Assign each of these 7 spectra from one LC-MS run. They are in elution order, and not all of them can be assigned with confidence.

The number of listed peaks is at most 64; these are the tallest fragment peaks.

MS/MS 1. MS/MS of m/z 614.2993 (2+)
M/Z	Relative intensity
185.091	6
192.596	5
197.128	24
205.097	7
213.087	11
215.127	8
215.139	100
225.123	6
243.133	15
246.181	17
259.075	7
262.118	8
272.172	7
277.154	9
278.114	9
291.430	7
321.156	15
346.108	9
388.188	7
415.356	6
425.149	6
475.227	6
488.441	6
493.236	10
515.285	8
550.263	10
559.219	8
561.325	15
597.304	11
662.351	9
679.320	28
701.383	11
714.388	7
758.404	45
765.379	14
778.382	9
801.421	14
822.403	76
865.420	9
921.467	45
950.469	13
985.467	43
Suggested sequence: EIYGGM[Oxidation]SEVVK - confident
Precursor error: -1.0 ppm | Protein: 3-dehydroquinate synthase (aroB, Q8KCK9) | Neutral mass: 1226.584 Da
Ions assigned: 215.139 a2; 225.123 b2-H2O; 243.133 b2; 246.181 y2; 277.154 int IY; 278.114 int YGG; 388.188 b3-H2O; 425.149 int YGGM[Oxidation]; 493.236 y9^2+; 561.325 y5; 701.383 y7-CH4SO; 758.404 y8-CH4SO; 765.379 y7; 822.403 y8; 921.467 y9-CH4SO; 985.467 y9

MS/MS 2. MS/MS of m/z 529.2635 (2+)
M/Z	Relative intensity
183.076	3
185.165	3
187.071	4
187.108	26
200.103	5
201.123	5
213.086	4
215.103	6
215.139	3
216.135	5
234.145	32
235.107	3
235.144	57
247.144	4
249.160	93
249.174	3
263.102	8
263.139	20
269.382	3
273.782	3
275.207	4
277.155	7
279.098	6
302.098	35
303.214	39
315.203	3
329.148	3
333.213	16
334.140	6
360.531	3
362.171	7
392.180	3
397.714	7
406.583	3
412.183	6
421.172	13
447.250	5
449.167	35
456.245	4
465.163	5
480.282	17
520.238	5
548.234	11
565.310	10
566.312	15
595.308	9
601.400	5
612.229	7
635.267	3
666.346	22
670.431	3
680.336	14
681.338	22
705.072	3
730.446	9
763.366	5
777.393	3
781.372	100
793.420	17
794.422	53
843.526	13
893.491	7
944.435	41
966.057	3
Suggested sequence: LYDADFVSK - confident
Precursor error: -0.3 ppm | Protein: Polysulfide reductase, subunit A, putative (CT0496, Q8KF36) | Neutral mass: 1056.512 Da
Ions assigned: 216.135 y2-H2O; 234.145 y2; 249.160 a2; 277.155 b2; 302.098 int DAD; 315.203 y3-H2O; 333.213 y3; 334.140 int ADF; 362.171 int DFV; 392.180 b3; 449.167 int DADF; 465.163 int YDAD; 480.282 y4; 595.308 y5; 666.346 y6; 763.366 y7-H2O; 781.372 y7; 944.435 y8

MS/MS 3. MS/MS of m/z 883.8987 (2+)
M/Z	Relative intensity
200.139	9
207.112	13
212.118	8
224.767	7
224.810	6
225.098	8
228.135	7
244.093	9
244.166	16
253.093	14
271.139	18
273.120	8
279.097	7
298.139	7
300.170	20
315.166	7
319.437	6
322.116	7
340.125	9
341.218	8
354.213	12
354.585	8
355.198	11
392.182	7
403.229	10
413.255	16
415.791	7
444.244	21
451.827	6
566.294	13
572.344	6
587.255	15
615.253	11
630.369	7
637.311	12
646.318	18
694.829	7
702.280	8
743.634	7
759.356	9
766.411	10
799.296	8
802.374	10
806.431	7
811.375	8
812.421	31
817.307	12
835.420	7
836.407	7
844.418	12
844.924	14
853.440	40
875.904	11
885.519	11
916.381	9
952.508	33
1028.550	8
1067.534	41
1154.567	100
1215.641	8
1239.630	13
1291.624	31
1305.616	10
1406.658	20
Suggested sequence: TDGSTTYMTYVNAGSAK - tentative
Neutral mass: 1765.783 Da
Ions assigned: 200.139 y2-H2O; 694.829 y13-H2O^2+; 1305.616 y12; 1406.658 y13

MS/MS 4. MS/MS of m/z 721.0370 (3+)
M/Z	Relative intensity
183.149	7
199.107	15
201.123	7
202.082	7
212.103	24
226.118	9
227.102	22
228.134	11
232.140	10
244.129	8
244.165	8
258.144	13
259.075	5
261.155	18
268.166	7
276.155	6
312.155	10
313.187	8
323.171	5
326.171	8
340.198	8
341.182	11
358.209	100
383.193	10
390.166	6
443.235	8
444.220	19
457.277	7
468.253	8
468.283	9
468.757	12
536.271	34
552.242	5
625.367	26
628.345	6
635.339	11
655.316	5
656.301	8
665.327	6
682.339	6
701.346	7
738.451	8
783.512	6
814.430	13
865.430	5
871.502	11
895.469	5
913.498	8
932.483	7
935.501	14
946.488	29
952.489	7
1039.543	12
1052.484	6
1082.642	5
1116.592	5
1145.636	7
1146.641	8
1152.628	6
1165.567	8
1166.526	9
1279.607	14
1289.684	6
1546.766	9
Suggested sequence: SGINSVQWHLGEDIPAVPNK - confident
Precursor error: -3.3 ppm | Protein: Aconitate hydratase B (acn, Q8KEY9) | Neutral mass: 2160.089 Da
Ions assigned: 244.129 y2-NH3; 258.144 b3; 261.155 y2; 268.166 int PAV; 313.187 y6^2+; 326.171 int DIP; 340.198 y3-H2O; 341.182 y3-NH3; 358.209 y3; 457.277 y4; 625.367 y6; 738.451 y7; 895.469 y16^2+; 952.489 y17^2+; 1039.543 y10; 1152.628 y11; 1289.684 y12

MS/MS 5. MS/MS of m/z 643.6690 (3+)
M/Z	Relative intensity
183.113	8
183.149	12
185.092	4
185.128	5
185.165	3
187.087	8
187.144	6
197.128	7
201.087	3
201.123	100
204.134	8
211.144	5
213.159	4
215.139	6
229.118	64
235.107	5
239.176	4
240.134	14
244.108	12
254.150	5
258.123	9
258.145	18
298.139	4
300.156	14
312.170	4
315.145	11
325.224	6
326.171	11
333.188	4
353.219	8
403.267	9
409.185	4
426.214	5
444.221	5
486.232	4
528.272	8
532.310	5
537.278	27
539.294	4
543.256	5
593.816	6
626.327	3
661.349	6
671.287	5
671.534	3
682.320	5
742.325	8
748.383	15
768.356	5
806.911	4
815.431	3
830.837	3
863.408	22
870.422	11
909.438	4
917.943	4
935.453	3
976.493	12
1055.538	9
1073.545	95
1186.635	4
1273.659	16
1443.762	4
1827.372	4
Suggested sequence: DLAWGISLPLDSEEAKGK - confident
Precursor error: -2.0 ppm | Protein: Methionine--tRNA ligase (metG, P59077) | Neutral mass: 1927.985 Da
Ions assigned: 183.149 int LP-CO; 185.128 int LA; 201.087 int EA; 201.123 a2; 204.134 y2; 211.144 int LP; 229.118 b2; 244.108 int WG; 258.123 int AW; 258.145 y5-NH3^2+; 300.156 b3; 315.145 int AWG; 326.171 int PLD; 403.267 y4; 444.221 int WGIS; 486.232 b4; 528.272 y10-H2O^2+; 532.310 y5; 537.278 y10^2+; 543.256 b5; 593.816 y11^2+; 661.349 y6; 671.287 int PLDSEE; 748.383 y7; 806.911 y15-NH3^2+; 815.431 y15^2+; 863.408 y8; 976.493 y9; 1055.538 y10-H2O; 1073.545 y10; 1186.635 y11; 1273.659 y12; 1443.762 y14

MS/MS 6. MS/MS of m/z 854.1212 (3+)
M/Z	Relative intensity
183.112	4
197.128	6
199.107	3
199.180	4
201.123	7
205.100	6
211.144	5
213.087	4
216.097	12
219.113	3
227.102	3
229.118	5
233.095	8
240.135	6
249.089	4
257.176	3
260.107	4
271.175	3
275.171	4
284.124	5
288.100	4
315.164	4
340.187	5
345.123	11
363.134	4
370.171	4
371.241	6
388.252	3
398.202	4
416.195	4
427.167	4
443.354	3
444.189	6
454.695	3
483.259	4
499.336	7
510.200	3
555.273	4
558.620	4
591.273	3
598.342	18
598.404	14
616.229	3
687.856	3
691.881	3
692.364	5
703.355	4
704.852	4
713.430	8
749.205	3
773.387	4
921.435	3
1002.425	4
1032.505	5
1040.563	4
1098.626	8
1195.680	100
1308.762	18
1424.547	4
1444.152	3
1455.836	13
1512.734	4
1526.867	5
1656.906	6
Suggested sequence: GGM[Oxidation]TVSLSGVEAFLPGSQIDVKPVR - fairly confident
Precursor error: +2.0 ppm | Protein: 30S ribosomal protein S1 (rpsA, Q8KFN4) | Neutral mass: 2559.342 Da
Ions assigned: 183.112 int TV-H2O; 197.128 int PV; 201.123 int TV; 211.144 int LP; 216.097 int SQ; 219.113 int AF; 229.118 int VE; 249.089 int M[Oxidation]T; 345.123 b4-H2O; 363.134 b4; 370.171 int PGSQ; 371.241 y3; 398.202 b5-CH4SO; 444.189 b5-H2O; 483.259 int PGSQI; 499.336 y4; 598.342 y11^2+; 598.404 y5; 713.430 y6; 1098.626 y10; 1195.680 y11; 1308.762 y12; 1455.836 y13; 1526.867 y14

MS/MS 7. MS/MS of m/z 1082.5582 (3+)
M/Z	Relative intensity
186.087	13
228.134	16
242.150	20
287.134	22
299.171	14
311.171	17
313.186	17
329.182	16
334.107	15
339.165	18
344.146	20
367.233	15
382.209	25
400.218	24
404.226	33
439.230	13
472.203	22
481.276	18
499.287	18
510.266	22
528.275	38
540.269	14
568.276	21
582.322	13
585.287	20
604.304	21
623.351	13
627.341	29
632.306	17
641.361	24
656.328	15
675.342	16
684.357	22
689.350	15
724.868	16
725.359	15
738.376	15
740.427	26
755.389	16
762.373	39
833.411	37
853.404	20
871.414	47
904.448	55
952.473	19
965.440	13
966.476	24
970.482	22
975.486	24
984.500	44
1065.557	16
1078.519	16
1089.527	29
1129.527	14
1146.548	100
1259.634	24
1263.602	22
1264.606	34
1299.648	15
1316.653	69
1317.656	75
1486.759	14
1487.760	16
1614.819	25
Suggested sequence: M[Oxidation]EGLGYLGAGIGAGLAAIGAGLGIGNAAASAAEGTAR - fairly confident
Precursor error: +0.5 ppm | Protein: ATP synthase subunit c (atpE, Q8KGE8) | Neutral mass: 3244.653 Da
Ions assigned: 186.087 int GAG; 228.134 int GLG; 242.150 int LGA; 299.171 int LGAG; 313.186 int AGLA; 334.107 b3; 404.226 y4; 604.304 y6; 675.342 y7; 762.373 y8; 833.411 y9; 904.448 y10; 965.440 b10; 975.486 y11; 1078.519 b11; 1089.527 y12; 1129.527 y13-NH3; 1146.548 y13; 1259.634 y14; 1263.602 b14; 1264.606 b14 13C; 1316.653 y15; 1317.656 y15 13C; 1486.759 y17; 1487.760 y17 13C; 1614.819 y19

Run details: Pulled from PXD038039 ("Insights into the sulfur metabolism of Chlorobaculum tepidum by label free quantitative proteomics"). The sample was obtained from Chlorobaculum tepidum TLS. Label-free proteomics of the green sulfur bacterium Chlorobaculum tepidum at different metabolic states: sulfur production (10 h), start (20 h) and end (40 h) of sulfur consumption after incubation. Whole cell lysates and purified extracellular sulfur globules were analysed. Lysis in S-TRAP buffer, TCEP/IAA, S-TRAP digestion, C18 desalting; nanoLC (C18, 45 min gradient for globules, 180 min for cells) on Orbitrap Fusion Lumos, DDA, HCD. Protease for the digest: trypsin. Fragmentation was done with HCD.